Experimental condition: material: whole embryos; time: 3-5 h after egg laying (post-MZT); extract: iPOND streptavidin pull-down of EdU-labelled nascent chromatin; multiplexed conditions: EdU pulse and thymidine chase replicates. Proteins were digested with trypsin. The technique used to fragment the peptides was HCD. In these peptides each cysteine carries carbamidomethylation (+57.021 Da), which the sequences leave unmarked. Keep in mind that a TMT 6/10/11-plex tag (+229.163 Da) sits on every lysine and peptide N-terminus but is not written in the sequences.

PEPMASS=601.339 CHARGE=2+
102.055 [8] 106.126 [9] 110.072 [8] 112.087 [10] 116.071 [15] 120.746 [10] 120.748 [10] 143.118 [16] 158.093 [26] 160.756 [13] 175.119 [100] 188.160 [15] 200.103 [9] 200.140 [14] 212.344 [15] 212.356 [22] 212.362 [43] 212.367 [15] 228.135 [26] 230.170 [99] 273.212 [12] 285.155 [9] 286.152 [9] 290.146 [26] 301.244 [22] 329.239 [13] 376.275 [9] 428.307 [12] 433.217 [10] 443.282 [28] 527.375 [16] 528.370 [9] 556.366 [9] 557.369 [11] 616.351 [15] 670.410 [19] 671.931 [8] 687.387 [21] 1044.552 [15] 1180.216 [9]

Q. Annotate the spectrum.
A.
* 102.055 = imm. E
* 112.087 = imm. R-NH3
* 158.093 = y1-NH3
* 175.119 = y1
* 230.170 = whole tag
* 290.146 = y2
* 301.244 = a1
* 329.239 = b1
* 443.282 = b2
* 528.370 = a3
* 556.366 = b3
* 670.410 = b4

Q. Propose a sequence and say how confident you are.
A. VNINLEDR
ID confidence: 0.99